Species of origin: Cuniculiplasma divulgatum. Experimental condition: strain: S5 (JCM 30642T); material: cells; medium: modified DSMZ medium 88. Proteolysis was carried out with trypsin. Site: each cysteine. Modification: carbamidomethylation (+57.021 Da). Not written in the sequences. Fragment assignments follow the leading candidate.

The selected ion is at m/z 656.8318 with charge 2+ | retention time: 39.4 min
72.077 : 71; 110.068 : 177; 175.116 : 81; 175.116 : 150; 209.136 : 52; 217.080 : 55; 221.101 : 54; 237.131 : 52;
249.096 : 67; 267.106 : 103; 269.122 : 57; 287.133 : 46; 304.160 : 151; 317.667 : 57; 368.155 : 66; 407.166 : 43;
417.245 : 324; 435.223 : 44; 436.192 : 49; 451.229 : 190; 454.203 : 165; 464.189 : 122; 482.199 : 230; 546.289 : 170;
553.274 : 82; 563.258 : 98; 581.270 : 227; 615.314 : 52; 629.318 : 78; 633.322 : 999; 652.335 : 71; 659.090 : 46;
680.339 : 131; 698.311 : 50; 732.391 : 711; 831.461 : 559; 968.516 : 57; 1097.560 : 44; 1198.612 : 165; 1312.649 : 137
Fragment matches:
175.12: y1 +R
304.16: y2 +E
417.25: y3 +I
546.29: y4 +E
633.32: y5 +S
732.39: y6 +V
831.46: y7 +V
968.52: y8 +H
1097.56: y9 +E
1198.61: y10 +T
482.20: b5
581.27: b6 +V
680.34: b7 +V
287.13: y2-NH3
615.31: y5-H2O
464.19: b5-H2O
563.26: b6-H2O
454.20: a5
553.27: a6
1312.65: precursor
217.08: int SE
368.16: int TEH
110.07: H immonium
Putative peptide: GGTEHVVSEIER (99%)
Mods: none | Chemical formula: C54H89N17O21 | Mass error: +5.4 ppm | Explained intensity: 81% | Bonds covered: 10 of 11 | Protein: Thermosome subunit alpha (CPM_1359, A0A1N5VEY8) | Position in protein: 375-386 | Taxon: Cuniculiplasma divulgatum | Precursor neutral mass: 1311.649 Da